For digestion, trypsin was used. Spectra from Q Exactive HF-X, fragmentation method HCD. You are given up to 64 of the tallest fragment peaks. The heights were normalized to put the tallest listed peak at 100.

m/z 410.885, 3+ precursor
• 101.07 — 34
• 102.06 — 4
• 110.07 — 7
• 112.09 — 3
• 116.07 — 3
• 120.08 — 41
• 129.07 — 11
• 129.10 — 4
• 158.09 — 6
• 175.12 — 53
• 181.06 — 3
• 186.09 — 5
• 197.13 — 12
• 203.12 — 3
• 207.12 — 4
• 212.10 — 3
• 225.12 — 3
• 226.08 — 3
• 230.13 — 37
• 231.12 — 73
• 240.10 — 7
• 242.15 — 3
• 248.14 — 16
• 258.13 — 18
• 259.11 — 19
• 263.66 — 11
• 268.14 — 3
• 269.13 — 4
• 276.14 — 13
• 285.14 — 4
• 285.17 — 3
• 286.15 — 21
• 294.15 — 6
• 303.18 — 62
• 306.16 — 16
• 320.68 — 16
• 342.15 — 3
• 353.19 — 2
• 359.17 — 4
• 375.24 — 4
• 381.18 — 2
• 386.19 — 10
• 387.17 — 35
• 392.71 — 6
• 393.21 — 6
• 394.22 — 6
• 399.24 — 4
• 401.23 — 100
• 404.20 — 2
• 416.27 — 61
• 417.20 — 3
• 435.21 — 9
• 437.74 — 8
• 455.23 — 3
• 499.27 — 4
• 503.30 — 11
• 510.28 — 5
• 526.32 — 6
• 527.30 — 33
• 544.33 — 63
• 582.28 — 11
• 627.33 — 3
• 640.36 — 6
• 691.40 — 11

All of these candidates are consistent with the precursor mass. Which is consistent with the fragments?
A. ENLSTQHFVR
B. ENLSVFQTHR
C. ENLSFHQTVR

C, sequence ENLSFHQTVR. A count of matched b and y ions gives 3 for A, 4 for B and 7 for C.

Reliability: secure, 99%
Assignments: y1 at 175.12, y3 at 375.24, y4 at 503.30, y5 at 640.36, y5++ at 320.68, y6++ at 394.22, y7++ at 437.74, y1-NH3 at 158.09, b2-H2O at 226.08, a1 at 102.06, imm Q at 101.07, imm H at 110.07, imm R-NH3 at 112.09, imm F at 120.08